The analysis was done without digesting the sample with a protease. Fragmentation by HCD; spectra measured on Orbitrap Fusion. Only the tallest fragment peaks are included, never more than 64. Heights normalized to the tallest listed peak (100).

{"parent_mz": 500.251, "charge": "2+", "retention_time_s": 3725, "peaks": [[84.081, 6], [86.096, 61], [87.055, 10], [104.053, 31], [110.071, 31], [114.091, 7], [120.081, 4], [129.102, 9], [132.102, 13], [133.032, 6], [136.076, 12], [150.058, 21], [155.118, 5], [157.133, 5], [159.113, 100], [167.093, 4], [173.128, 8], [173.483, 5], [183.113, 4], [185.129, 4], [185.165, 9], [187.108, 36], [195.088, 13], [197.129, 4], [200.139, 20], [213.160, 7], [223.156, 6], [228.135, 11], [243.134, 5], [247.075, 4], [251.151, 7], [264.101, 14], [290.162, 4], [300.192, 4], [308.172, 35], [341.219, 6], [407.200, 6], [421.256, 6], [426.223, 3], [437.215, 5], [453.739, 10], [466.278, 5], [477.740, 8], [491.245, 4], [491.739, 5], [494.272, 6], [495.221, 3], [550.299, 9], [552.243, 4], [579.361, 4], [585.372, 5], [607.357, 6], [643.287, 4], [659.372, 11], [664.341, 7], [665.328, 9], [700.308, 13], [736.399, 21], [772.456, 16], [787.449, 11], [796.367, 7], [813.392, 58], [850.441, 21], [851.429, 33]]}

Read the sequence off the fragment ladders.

The precursor has m/z 500.251 and charge 2+, which gives a neutral mass of 998.487 Da.

For the y series, read from the C-terminus and start from water plus a proton (19.018):
y1 150.058: +131.040 = M
y2 264.101: +114.043 = N
y? 643.287: +379.186 = an open gap
y? 700.308: +57.021 = G
y? 813.392: +113.084 = L/I
From the last y ion to the intact peptide (MH+): 186.10 = a mass that would fit S + V

b series (read from the N-terminus; start 1.007, a proton):
b2 187.108: +186.101 = a mass that would fit S + V
b3 300.192: +113.084 = L/I
b5 494.272: +194.080 = a mass that would fit G + H
b6 607.357: +113.085 = L/I
b7 736.399: +129.042 = E
b8 850.441: +114.042 = N
From the final b ion to the full peptide (MH+, water subtracted): 131.04 = M

From b 494.272, y 643.287 and the neutral mass: 137.06 = H

Together the steps give [gap 186.101]LGHLENM, with each open stretch written as its mass. Each L may be isoleucine.

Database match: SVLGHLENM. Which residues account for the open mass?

SV accounts for the 186.101 gap (calc. 186.100).
Its calculated mass is 998.486 Da, and the precursor gives 998.487.

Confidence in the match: 0.99
Marked peaks: 86.096 -> imm L/I; 87.055 -> imm N; 104.053 -> imm M; 110.071 -> imm H; 150.058 -> y1; 159.113 -> a2; 167.093 -> int GH-CO; 185.165 -> int VL-CO; 187.108 -> b2; 195.088 -> int GH; 213.160 -> int VL; 223.156 -> int HL-CO; 243.134 -> int LE; 247.075 -> y2-NH3; 251.151 -> int HL; 264.101 -> y2; 300.192 -> b3; 308.172 -> int LGH; 407.200 -> y7++; 421.256 -> int LGHL; 437.215 -> int GHLE; 466.278 -> a5; 491.245 -> precursor-H2O++; 491.739 -> precursor-NH3++; 494.272 -> b5; 579.361 -> a6; 607.357 -> b6; 643.287 -> y5; 700.308 -> y6; 736.399 -> b7; 796.367 -> y7-NH3; 813.392 -> y7; 850.441 -> b8